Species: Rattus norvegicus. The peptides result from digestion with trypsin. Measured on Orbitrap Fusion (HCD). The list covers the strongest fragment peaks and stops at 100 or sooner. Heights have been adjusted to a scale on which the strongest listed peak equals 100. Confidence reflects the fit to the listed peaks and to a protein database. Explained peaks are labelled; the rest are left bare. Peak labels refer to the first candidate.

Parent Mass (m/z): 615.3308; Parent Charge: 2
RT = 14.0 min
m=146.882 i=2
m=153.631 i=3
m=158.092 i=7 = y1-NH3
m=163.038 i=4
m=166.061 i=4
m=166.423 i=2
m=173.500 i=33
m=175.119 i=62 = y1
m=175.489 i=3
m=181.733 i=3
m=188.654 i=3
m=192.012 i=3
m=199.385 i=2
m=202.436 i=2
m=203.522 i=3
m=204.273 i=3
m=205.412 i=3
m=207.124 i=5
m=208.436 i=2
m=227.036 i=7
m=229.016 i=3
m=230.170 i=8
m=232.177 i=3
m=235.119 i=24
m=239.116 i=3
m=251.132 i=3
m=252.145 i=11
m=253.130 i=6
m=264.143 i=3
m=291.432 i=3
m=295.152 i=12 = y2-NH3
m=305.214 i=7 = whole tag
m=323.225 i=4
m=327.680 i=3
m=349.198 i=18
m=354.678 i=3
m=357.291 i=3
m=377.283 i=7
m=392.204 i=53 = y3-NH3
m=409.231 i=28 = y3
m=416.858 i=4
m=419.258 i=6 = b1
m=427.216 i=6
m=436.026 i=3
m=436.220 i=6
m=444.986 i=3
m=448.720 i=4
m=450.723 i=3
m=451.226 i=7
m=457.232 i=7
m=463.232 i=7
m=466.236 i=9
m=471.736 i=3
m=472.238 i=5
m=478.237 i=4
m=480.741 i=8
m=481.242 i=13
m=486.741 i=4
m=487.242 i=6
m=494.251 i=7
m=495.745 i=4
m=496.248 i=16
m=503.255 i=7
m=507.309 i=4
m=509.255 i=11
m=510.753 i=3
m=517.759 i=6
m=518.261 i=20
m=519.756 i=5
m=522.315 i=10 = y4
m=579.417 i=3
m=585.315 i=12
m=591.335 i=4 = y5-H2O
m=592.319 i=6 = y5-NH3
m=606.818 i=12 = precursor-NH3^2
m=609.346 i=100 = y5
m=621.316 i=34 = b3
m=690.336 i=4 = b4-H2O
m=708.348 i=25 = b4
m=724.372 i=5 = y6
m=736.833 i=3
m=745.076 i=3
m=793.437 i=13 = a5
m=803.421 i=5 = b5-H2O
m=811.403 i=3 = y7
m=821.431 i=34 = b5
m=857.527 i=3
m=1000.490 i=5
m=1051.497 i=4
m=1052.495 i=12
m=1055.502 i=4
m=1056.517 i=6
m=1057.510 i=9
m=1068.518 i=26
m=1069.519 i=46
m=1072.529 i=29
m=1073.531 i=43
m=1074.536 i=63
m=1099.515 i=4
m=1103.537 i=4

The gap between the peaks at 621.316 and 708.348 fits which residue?
The peaks are 87.032 apart, matching serine (S) with residue mass 87.032.

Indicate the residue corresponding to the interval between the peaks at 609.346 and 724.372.
Here the gap is 115.026, a match for aspartate (D) with its residue mass of 115.027.

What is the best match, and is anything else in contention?
(+304.21)-NSDSLPHR
Estimated confidence: near certain, 99%